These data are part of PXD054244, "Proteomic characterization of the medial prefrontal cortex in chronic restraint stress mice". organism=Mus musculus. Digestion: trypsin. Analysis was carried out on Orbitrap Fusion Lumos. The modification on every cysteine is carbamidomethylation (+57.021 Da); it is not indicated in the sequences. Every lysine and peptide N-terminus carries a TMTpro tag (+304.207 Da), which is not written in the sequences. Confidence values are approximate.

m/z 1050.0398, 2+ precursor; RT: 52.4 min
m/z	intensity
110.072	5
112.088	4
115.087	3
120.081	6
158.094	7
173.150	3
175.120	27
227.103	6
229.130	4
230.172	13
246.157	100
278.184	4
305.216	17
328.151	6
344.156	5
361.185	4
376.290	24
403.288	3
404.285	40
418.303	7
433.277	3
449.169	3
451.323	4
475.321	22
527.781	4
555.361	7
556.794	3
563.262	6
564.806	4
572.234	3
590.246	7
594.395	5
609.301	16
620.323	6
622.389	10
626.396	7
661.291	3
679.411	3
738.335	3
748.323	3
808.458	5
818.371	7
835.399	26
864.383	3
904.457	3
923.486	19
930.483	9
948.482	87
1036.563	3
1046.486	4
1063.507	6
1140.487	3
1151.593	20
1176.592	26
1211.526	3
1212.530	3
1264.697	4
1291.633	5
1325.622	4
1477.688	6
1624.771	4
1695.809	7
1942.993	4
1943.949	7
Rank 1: VAFGEDIDLPETFDAR
Confidence: 99%
Formula: C88[13C]7H144N20[15N]2O31
Monoisotopic mass: 2098.0543 Da
Mass error: +5.1 ppm
Explained intensity: 81%
Measured neutral mass: 2098.065 Da
Order not fixed by the main ion series: T12-F13
Fragment assignments:
immonium R-NH3	112.088
immonium F	120.081
y1-NH3	158.094
y1	175.120
int(PE)	227.103
y2-NH3	229.130
y2	246.157
tag ion	305.216
int(PET)	328.151
y3-NH3	344.156
y3	361.185
a1	376.290
b1	404.285
int(FGED)	449.169
b2	475.321
int(PETFD)	590.246
a3	594.395
y5	609.301
b3	622.389
b4	679.411
y6	738.335
b5	808.458
y7-NH3	818.371
y7	835.399
b6	923.486
y8-H2O	930.483
y8	948.482
b7	1036.563
y9-NH3	1046.486
y9	1063.507
b8	1151.593
y10	1176.592
y11	1291.633
y13	1477.688
y14	1624.771
y15	1695.809